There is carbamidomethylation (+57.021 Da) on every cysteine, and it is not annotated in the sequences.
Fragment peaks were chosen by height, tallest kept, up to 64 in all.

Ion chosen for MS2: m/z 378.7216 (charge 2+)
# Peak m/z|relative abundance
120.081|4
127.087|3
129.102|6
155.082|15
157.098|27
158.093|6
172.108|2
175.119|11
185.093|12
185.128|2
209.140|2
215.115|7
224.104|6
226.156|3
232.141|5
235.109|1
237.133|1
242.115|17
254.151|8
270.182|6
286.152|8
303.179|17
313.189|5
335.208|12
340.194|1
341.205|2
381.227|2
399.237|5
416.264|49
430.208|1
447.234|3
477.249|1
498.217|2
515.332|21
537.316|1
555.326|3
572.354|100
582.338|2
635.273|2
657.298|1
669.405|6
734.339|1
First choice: SPGVLAGR, probability 0.99
Modified residues: none | Molecular formula: C32H57N11O10 | Explained intensity: 88% | Backbone bonds with an ion: 7 of 7 | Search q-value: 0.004 | Protein's organism: Mus musculus | Observed mass: 755.429 Da
Explained peaks: 572.354 y6, 416.264 y4, 157.098 a2, 515.332 y5, 303.179 y3, 242.115 b3, 155.082 PG internal, 335.208 y7 2+, 185.093 b2, 175.119 y1, 286.152 y3-NH3, 254.151 PGV internal, 215.115 y2-NH3, 158.093 y1-NH3, 270.182 GVL internal, 669.405 y7, 224.104 b3-H2O, 232.141 y2, 399.237 y4-NH3, 127.087 PG-CO internal, 555.326 y6-NH3, 185.128 LA internal

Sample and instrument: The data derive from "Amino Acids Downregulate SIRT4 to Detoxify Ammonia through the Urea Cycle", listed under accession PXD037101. The sample derives from Mus musculus. The study asks how amino acids regulate ammonia removal and shows that SIRT4 removes lysine carbamylation from ornithine transcarbamylase (OTC K307) to inactivate it. These two runs are carbamyl-lysine-enriched peptide analyses of mouse liver, used to screen for carbamylated proteins. Conditions of this sample: material: liver; extract: carbamyl-lysine peptide immunoenrichment. The proteins underwent trypsin digestion. Fragment spectra were generated by HCD and measured on Orbitrap Fusion Lumos.